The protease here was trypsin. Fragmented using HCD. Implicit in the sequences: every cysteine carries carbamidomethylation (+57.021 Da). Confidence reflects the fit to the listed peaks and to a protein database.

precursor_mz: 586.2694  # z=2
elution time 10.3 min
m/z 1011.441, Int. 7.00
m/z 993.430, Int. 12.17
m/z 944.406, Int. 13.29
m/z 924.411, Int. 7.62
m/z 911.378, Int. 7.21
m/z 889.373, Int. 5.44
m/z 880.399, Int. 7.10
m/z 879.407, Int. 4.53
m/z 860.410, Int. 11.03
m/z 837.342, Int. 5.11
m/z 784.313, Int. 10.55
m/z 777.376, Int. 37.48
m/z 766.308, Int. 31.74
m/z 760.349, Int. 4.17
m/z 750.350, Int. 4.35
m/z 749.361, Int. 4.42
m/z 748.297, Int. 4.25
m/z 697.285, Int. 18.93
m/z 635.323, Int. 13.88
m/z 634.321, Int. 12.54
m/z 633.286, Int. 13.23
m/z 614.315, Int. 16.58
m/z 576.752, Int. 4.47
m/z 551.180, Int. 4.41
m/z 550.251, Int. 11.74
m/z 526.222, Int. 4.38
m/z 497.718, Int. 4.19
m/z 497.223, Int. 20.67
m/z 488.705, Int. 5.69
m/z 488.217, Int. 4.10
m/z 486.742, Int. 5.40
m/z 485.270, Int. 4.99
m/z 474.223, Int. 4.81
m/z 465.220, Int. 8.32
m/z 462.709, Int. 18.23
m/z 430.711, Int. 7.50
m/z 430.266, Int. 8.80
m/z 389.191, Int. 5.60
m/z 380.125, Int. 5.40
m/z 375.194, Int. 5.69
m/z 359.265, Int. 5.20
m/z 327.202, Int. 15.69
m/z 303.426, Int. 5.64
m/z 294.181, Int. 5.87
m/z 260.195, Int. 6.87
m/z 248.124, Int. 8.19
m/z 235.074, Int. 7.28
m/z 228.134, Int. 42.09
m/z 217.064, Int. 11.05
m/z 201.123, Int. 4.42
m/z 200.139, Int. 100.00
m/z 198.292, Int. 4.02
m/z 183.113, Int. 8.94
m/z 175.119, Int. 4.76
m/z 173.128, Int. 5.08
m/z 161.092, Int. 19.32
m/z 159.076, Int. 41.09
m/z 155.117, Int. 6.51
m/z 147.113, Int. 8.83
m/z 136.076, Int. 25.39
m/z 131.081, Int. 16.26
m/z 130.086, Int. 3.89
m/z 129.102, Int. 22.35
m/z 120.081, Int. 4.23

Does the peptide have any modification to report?
Yes, modified as follows: oxidation on M7.

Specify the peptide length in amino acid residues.
10 residues in total.

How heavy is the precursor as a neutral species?
1170.524 Da, where the mass equals 2 times (m/z − 1.00728).

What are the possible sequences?
#1 NIKEEYM(+15.99)SAA, 99%

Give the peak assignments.
200.139: a2; 228.134: b2; 159.076: SA internal; 777.376: b6; 136.076: imm. Y; 497.223: b8-H2O^2; 161.092: y2; 462.709: b7^2; 614.315: b5; 131.081: SA-CO internal; 944.406: y8; 993.430: b8-H2O; 550.251: KEEY internal; 217.064: M(+15.99)S-H2O internal; 860.410: b7-CH4SO; 248.124: y3; 924.411: b7; 235.074: M(+15.99)S internal; 880.399: y8-CH4SO; 1011.441: b8; 389.191: b6^2; 485.270: b4; 760.349: b6-NH3

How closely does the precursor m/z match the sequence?
The deviation from the calculated m/z of 586.2686 is +1.3 ppm.